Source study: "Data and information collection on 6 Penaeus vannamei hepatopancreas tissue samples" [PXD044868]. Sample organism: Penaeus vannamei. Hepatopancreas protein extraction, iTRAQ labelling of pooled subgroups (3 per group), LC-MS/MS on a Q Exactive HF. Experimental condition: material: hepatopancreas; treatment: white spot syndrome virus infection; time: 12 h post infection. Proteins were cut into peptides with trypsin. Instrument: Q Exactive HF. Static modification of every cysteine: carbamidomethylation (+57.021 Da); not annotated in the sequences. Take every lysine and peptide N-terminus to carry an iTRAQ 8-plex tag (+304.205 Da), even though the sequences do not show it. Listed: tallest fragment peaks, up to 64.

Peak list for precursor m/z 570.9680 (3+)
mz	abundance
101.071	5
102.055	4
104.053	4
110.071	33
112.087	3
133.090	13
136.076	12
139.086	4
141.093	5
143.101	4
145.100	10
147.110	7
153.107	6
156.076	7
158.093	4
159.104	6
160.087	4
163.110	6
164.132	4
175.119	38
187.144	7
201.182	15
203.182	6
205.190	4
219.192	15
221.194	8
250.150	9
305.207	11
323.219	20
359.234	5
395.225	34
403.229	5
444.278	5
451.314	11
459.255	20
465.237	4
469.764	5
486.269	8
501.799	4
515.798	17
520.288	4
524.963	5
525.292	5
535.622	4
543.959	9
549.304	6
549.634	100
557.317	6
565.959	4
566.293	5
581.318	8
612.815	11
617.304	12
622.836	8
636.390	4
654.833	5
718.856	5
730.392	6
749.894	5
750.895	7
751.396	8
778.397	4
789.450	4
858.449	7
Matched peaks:
- 101.071: imm Q
- 102.055: imm E
- 104.053: imm M
- 112.087: imm R-NH3
- 158.093: y1-NH3
- 175.119: y1
- 395.225: b4(2+)
- 403.229: y3
- 459.255: b5(2+)
- 515.798: b6(2+)
- 549.634: prec-CH4SO(3+)
- 581.318: b7(2+)
- 617.304: y5-CH4SO
- 654.833: b8(2+)
- 730.392: y6-CH4SO
- 789.450: b4
- 858.449: y7-CH4SO
Candidate peptides: {"RVNDQLMM(ox)VER": 0.90, "RVNDQLM(ox)MVER": 0.05}
PTMs: oxidation on M8
Calculated mass: 1709.8860 Da
Precursor error: -2.2 ppm
Explained intensity: 43%
Bonds covered: 6 of 10
Observed mass: 1709.882 Da